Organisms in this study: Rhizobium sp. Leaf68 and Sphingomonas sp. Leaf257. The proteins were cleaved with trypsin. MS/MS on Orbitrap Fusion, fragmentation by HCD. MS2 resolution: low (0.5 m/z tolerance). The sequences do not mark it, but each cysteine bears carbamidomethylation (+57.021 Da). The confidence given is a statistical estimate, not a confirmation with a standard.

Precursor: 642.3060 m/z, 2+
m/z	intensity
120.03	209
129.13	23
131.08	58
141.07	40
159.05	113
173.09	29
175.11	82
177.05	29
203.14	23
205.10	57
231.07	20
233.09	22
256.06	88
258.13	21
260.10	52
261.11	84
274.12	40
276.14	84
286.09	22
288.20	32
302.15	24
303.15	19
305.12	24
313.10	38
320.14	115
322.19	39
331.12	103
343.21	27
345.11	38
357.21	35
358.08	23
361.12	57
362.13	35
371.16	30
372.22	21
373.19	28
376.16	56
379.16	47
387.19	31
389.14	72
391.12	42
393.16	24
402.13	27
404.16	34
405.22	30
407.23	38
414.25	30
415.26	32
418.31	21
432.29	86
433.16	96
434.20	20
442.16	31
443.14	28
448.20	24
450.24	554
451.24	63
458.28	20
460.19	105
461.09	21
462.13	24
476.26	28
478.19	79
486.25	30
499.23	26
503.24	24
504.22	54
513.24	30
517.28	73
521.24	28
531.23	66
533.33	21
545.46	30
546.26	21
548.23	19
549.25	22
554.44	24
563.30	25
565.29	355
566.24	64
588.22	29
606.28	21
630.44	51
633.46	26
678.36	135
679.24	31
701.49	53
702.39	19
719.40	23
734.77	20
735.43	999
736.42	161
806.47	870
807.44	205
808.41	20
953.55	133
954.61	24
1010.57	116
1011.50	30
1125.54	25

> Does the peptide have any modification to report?
Modifications to report: none.

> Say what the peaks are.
[(120.03, "immonium F"), (131.08, "a2"), (141.07, "b2-H2O"), (159.05, "b2"), (175.11, "y1"), (256.06, "b3-H2O"), (274.12, "b3"), (305.12, "y2-NH3"), (313.10, "b4-H2O"), (322.19, "y2"), (331.12, "b4"), (376.16, "y3-NH3"), (393.16, "y3"), (432.29, "y4-H2O"), (433.16, "y4-NH3"), (434.20, "y4-NH3 13C"), (450.24, "y4"), (451.24, "y4 13C"), (460.19, "b5-H2O"), (461.09, "b5-H2O 13C"), (478.19, "b5"), (521.24, "a6"), (531.23, "b6-H2O"), (548.23, "y5-NH3"), (549.25, "b6"), (565.29, "y5"), (566.24, "y5 13C"), (588.22, "b7-H2O"), (606.28, "b7"), (678.36, "y6"), (679.24, "y6 13C"), (719.40, "b8"), (735.43, "y7"), (736.42, "y7 13C"), (806.47, "y8"), (807.44, "y8 13C"), (953.55, "y9"), (954.61, "y9 13C"), (1010.57, "y10"), (1011.50, "y10 13C"), (1125.54, "y11")]

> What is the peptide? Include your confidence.
1) ASDGFAGIDGAFR - 99%

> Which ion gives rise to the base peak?
You are looking at y7 at m/z 735.43, which corresponds to the last 7 residues (GIDGAFR), charge 1+.

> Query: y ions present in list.
y1, y2, y3, y4, y5, y6, y7, y8, y9, y10 and y11.

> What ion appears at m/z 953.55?
m/z 953.55 is labelled y9, which refers to the last 9 residues (FAGIDGAFR), charge 1+.

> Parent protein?
ABC transporter substrate-binding protein (NS258_01355, A0A147JCW1, Sphingomonas sanguinis), residues 365 to 377 (other genes whose proteins hold it: 4).